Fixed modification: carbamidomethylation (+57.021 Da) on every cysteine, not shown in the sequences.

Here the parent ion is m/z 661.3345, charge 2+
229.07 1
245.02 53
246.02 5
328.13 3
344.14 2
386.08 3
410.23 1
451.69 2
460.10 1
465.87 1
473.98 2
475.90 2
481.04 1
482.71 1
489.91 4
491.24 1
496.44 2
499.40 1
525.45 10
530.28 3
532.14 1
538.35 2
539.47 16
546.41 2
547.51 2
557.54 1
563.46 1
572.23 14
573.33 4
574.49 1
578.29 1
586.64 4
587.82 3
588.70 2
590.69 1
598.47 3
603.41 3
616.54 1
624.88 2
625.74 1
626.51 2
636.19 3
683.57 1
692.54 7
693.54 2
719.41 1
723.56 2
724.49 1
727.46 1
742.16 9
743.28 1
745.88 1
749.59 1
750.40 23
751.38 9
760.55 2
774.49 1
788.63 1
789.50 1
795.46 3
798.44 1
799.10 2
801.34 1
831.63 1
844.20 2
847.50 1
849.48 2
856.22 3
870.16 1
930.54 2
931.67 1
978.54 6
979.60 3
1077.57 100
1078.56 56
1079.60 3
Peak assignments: {"245.02": "y2+", "344.14": "y3+", "572.23": "y5+", "603.41": "b5+", "750.40": "b6+", "978.54": "b8+", "1077.57": "b9+", "539.47": "b9++", "573.33": "y5+ isotope", "751.38": "b6+ isotope", "979.60": "b8+ isotope", "1078.56": "b9+ isotope"}
Candidate: FERLGFPMVPE
Confidence: 99%
Modified residues: none; Chemical formula: C62H92N14O16S; Theoretical neutral mass: 1320.6536 Da; Error: +0.6 ppm; Taxon: Schizosaccharomyces pombe; Measured neutral mass: 1320.654 Da; Order not fixed by the main ion series: F1-G5, P7-M8, P10-E11

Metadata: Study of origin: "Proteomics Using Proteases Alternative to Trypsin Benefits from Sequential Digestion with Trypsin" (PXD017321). The material is from Schizosaccharomyces pombe OY26. Sample conditions: strain: oy26; material: whole cell lysate; extract: in-gel digest with GluC. The proteins had been digested by Glu-C. Recorded with CID fragmentation (instrument: LTQ Orbitrap Elite). Low-resolution MS/MS; allow 0.5 m/z on fragment masses.